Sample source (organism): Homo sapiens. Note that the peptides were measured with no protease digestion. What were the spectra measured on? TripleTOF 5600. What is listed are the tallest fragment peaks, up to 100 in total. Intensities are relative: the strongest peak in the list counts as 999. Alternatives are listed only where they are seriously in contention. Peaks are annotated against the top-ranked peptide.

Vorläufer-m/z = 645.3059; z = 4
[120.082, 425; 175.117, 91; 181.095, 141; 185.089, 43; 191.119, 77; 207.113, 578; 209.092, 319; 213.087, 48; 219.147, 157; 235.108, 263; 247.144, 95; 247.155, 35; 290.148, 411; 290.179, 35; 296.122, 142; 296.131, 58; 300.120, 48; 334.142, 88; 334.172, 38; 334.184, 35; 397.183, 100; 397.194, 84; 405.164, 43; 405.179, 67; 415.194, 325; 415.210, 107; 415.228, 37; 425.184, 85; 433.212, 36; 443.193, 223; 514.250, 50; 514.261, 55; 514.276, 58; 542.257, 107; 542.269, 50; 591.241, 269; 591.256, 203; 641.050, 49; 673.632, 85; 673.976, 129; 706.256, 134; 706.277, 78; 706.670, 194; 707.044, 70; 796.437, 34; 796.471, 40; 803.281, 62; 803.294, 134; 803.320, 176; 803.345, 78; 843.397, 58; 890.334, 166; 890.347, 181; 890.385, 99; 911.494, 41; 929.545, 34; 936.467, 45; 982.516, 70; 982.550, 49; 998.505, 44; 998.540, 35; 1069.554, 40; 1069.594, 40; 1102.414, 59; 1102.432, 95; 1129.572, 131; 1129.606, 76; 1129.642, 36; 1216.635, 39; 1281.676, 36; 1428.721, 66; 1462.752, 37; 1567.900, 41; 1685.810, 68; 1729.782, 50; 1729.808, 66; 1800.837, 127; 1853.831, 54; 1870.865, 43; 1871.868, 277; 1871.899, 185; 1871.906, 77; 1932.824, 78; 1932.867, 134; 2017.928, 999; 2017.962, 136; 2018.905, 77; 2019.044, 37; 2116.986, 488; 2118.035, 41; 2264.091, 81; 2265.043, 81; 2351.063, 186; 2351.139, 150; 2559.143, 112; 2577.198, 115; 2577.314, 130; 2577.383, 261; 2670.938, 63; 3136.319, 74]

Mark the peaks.
120.082 -> immonium F | 290.148 -> y2 | 209.092 -> b2-18 | 1871.868 -> y17 | 591.241 -> y5 | 443.193 -> b4-18 | 706.670 -> y19^3+ | 890.347 -> y8 | 803.320 -> y7 | 296.122 -> y5^2+ | 706.256 -> y6 | 1800.837 -> y16 | 542.257 -> b5-18 | 1102.432 -> y10 | 175.117 -> y1 | 334.142 -> internal-FAD | 2265.043 -> y20 | 2018.905 -> y18 | 1685.810 -> y15 | 405.179 -> y3 | 843.397 -> y15^2+ | 1853.831 -> y17-18 | 641.050 -> precursor-17^4+ | 300.120 -> internal-SPD | 2118.035 -> y19

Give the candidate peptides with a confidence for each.
EPSFVFADVIRKSPDSPDGEDDR
Assignment confidence: 0.99